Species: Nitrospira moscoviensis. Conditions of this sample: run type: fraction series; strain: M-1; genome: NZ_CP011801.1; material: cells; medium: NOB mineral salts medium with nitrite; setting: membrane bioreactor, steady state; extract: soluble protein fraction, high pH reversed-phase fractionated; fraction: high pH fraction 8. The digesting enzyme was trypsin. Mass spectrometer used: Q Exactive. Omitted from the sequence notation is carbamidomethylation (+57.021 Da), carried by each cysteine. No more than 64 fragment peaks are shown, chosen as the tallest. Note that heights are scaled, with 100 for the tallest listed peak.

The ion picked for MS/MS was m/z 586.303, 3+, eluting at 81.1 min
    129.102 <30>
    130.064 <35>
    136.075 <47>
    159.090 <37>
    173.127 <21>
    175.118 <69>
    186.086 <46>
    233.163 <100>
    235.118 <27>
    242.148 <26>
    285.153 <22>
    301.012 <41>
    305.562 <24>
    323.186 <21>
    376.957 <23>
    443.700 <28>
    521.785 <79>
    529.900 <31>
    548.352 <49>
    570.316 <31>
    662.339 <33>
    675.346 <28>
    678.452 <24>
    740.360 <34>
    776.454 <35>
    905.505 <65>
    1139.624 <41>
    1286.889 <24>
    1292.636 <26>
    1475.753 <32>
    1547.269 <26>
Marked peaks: 175.118 = y1, 233.163 = a2, 235.118 = internal PH, 242.148 = internal LQ, 323.186 = y5-H2O²⁺, 521.785 = y8²⁺, 548.352 = y4, 570.316 = y9²⁺, 740.360 = y12-NH3²⁺, 776.454 = y6, 905.505 = y7, 1139.624 = y9
Best match: FLQDNPHELDLLFR (highly likely)
Modifications: none | Theoretical neutral mass: 1755.8944 Da | Explained intensity: 50% | Cleavages seen: 6 of 13 | Protein match: protein-glutamate O-methyltransferase (NITMOv2_3903, A0A0K2GH53) | Position in protein: 287-300 | Organism: Nitrospira moscoviensis | Residues whose order the peaks leave open: F1-N5, L9-D10, L11-F13